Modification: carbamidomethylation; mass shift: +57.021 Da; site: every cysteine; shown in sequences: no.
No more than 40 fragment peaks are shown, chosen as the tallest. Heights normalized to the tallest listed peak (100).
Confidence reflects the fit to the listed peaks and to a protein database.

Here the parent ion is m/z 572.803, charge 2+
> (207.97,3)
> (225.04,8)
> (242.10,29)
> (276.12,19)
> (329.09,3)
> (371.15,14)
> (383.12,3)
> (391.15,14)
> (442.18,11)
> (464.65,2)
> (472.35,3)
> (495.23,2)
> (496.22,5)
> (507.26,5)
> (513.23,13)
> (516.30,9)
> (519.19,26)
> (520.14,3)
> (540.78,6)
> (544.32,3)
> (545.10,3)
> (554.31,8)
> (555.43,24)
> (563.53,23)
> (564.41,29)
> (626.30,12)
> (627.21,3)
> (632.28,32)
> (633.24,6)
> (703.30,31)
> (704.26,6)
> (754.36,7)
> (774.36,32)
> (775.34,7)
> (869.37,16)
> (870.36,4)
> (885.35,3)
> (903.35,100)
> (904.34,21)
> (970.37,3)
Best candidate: LQEAALQDTR (99%)
Monoisotopic mass: 1143.5884 Da | Intensity explained: 84% | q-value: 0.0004 | Neutral mass: 1143.591 Da | Termini: one end was not made by the enzyme | Order not fixed by the main ion series: none
Annotation: 276.12 -> y2 | 391.15 -> y3 | 519.19 -> y4 | 632.28 -> y5 | 703.30 -> y6 | 774.36 -> y7 | 903.35 -> y8 | 516.30 -> y9^2 | 242.10 -> b2 | 371.15 -> b3 | 442.18 -> b4 | 513.23 -> b5 | 626.30 -> b6 | 754.36 -> b7 | 869.37 -> b8 | 970.37 -> b9 | 885.35 -> y8-H2O | 507.26 -> y9-H2O^2 | 225.04 -> b2-NH3 | 495.23 -> b5-H2O | 496.22 -> b5-NH3 | 563.53 -> precursor-H2O^2 | 520.14 -> y4+i | 627.21 -> b6+i | 633.24 -> y5+i | 704.26 -> y6+i | 775.34 -> y7+i | 870.36 -> b8+i | 904.34 -> y8+i

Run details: Sample details: run type: standard; material: synthetic tryptic peptide pool. Fragment spectra were generated by CID and measured on Orbitrap Fusion ETD. Fragment tolerance: 0.5 m/z. No biological sample was used; the peptides were synthesised.